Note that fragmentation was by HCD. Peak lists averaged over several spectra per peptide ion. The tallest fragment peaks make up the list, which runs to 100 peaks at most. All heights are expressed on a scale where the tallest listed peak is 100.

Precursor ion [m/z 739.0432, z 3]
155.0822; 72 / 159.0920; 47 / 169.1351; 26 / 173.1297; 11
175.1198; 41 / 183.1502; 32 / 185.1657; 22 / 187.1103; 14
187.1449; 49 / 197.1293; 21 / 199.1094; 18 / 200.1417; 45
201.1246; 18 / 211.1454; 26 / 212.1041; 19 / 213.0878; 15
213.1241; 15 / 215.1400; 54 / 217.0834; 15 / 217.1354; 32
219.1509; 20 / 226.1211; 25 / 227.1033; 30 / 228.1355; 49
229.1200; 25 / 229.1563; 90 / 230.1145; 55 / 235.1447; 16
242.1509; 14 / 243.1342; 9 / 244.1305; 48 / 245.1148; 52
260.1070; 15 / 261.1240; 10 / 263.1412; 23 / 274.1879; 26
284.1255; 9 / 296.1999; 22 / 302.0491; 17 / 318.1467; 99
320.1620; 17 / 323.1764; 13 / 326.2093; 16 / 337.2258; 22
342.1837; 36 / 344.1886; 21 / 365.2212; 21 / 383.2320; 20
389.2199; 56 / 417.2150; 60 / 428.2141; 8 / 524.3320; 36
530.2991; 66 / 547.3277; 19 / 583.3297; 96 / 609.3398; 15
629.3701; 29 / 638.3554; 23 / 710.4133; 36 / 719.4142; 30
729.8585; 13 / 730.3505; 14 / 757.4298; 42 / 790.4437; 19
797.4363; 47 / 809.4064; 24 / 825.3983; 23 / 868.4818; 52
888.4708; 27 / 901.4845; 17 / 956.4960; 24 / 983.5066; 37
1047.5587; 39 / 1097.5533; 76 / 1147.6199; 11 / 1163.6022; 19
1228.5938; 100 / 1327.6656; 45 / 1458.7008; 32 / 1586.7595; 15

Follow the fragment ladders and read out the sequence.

The precursor m/z of 739.0432 at charge 3+ translates to a neutral mass of 2214.108 Da.

From the C-terminus, the y series, with water plus one proton (19.018) as its origin:
y1 175.1198: +156.1020 = R
y2 274.1879: +99.0681 = V
y4 524.3320: +250.1441 = perhaps H + L/I (order unknown)
y5 710.4133: +186.0813 = W
y6 797.4363: +87.0230 = S
y7 868.4818: +71.0455 = A
y8 983.5066: +115.0248 = D
y9 1097.5533: +114.0467 = N
y10 1228.5938: +131.0405 = M
y11 1327.6656: +99.0718 = V
y12 1458.7008: +131.0352 = M
y13 1586.7595: +128.0587 = Q
From: last y ion; to: whole peptide (MH+); difference: 628.36 = an open gap

Reading the b ions from the N-terminus, with a proton (1.007) as the start:
b2 155.0822: +154.0749 = perhaps G + P (order unknown)
b3 318.1467: +163.0645 = Y
b4 417.2150: +99.0683 = V
b5 530.2991: +113.0841 = L/I
b6 629.3701: +99.0710 = V
b7 757.4298: +128.0597 = Q
b8 888.4708: +131.0410 = M

Combined: [154.0749]YVLVQMVMNDASW[250.1441]VR. These steps give only the mass of each gap. L stands for leucine or isoleucine, which have the same mass.

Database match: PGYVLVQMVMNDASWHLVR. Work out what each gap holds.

154.0749: PG, 154.074 by calculation
250.1441: HL, 250.143 by calculation
Total: 2214.108 Da calculated, 2214.108 Da from the precursor.

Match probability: 0.99
Marked peaks:
| m/z | ion |
|---|---|
| 155.0822 | b2 |
| 159.0920 | imm(W) |
| 175.1198 | y1 |
| 274.1879 | y2 |
| 318.1467 | b3 |
| 320.1620 | internal GYV |
| 389.2199 | a4 |
| 417.2150 | b4 |
| 524.3320 | y4 |
| 530.2991 | b5 |
| 629.3701 | b6 |
| 710.4133 | y5 |
| 729.8585 | y12 2+ |
| 730.3505 | y12 2+ isotope |
| 757.4298 | b7 |
| 797.4363 | y6 |
| 868.4818 | y7 |
| 888.4708 | b8 |
| 983.5066 | y8 |
| 1097.5533 | y9 |
| 1228.5938 | y10 |
| 1327.6656 | y11 |
| 1458.7008 | y12 |
| 1586.7595 | y13 |